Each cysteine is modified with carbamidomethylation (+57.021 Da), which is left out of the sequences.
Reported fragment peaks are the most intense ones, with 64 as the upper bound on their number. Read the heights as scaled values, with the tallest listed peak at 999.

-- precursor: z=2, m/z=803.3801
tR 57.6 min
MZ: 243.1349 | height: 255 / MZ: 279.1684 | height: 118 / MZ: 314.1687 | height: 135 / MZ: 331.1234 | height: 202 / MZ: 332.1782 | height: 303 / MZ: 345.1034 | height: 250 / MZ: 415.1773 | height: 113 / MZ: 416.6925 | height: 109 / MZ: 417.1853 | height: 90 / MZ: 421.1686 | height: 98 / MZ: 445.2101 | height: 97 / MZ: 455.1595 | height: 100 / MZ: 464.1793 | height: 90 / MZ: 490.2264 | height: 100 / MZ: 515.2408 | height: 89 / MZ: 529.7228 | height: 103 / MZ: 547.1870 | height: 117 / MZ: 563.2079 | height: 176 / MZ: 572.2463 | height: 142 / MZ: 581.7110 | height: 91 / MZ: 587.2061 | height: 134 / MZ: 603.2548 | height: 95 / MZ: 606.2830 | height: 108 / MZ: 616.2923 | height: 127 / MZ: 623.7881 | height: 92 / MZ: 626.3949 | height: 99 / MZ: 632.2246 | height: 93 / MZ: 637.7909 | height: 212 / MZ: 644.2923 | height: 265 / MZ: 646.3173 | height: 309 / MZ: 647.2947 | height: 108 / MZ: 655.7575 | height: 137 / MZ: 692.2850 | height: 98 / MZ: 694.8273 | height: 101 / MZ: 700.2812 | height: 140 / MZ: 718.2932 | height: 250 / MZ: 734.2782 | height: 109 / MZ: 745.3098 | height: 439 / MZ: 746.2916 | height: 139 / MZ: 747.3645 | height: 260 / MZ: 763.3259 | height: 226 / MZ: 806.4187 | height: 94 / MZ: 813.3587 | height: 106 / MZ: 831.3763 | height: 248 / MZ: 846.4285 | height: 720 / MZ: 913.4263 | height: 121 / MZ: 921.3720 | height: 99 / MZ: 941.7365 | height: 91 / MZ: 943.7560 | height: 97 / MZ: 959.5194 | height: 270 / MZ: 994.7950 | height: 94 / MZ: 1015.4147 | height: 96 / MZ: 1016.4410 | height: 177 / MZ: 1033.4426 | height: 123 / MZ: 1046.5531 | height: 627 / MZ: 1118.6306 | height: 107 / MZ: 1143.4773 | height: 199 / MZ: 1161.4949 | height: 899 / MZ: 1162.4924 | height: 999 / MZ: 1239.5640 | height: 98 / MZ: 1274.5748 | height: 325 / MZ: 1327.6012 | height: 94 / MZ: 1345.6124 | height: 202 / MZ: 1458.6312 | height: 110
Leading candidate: LEGDSTDLSDQIAEL (99%)
Mods: none
Calculated monoisotopic mass: 1604.7417 Da
Explained intensity: 39%
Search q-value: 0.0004
Organism: Homo sapiens
Order taken from the database: L1-E2, G3-D4, S5-T6, S9-D10, E14-L15
Assignments:
1162.4924 → b11 iso1
1161.4949 → b11
1274.5748 → b12
332.1782 → y3
243.1349 → b2
718.2932 → b7
831.3763 → b8
1345.6124 → b13
331.1234 → internal SDQ
1143.4773 → b11-H2O
700.2812 → b7-H2O
314.1687 → y3-H2O
1033.4426 → b10
415.1773 → b4
813.3587 → b8-H2O
1015.4147 → b10-H2O
603.2548 → b6
1327.6012 → b13-H2O

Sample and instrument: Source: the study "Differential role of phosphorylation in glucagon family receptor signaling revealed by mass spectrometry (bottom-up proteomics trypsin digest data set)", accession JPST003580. The sample analysed here came from Homo sapiens. The sample: strain: FreeStyle 293-F; material: cells; treatment: glucagon (1-29); dose: 1 µM; time: 10 min. The digest was prepared with trypsin.